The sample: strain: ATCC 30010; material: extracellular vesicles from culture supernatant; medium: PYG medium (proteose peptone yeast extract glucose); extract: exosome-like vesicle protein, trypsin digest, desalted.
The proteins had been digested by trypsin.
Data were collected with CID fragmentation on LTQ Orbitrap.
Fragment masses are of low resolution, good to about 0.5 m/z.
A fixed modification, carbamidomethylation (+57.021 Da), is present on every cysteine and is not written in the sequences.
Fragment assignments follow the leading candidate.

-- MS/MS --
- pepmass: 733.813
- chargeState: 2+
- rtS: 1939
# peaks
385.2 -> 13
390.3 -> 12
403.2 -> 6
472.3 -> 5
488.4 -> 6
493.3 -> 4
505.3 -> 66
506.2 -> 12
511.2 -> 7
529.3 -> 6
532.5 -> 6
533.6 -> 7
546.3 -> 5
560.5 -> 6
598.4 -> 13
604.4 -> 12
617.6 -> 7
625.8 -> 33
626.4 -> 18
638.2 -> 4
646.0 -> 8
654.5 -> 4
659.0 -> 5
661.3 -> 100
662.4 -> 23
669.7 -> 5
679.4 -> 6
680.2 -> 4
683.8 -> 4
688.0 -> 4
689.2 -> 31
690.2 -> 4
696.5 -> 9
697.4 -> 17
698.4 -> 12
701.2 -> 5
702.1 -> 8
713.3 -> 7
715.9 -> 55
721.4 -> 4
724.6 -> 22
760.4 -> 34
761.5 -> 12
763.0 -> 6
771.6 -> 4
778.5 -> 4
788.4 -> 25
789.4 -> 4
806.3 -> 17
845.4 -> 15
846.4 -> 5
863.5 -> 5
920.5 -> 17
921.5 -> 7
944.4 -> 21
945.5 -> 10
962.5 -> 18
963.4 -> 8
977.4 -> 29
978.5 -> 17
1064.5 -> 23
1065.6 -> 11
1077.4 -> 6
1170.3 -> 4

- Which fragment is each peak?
  m/z 390.3: y3 +TNR
m/z 505.3: y4 +D
m/z 604.4: y5 +V
m/z 661.3: y6 +G
m/z 760.4: y7 +V
m/z 920.5: y8 +C
m/z 977.4: y9 +G
m/z 1064.5: y10 +S
m/z 625.8: y11++ +W
m/z 403.2: b3 +ESW
m/z 806.3: b7
m/z 863.5: b8 +G
m/z 962.5: b9 +V
m/z 1077.4: b10 +D
m/z 385.2: b3-H2O
m/z 472.3: b4-H2O
m/z 529.3: b5-H2O
m/z 689.2: b6-H2O
m/z 788.4: b7-H2O
m/z 845.4: b8-H2O
m/z 944.4: b9-H2O
m/z 679.4: a6
m/z 506.2: y4 isotope
m/z 662.4: y6 isotope
m/z 690.2: b6-H2O isotope
m/z 761.5: y7 isotope
m/z 789.4: b7-H2O isotope
m/z 846.4: b8-H2O isotope
m/z 921.5: y8 isotope
m/z 945.5: b9-H2O isotope
m/z 963.4: b9 isotope
m/z 978.5: y9 isotope
m/z 1065.6: y10 isotope

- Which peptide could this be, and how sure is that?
  ESWSGCVGVDTNR [0.90]

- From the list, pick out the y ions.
  y3, y4, y5, y6, y7, y8, y9, y10 and y11.

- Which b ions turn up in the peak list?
  b3, b7, b8, b9 and b10.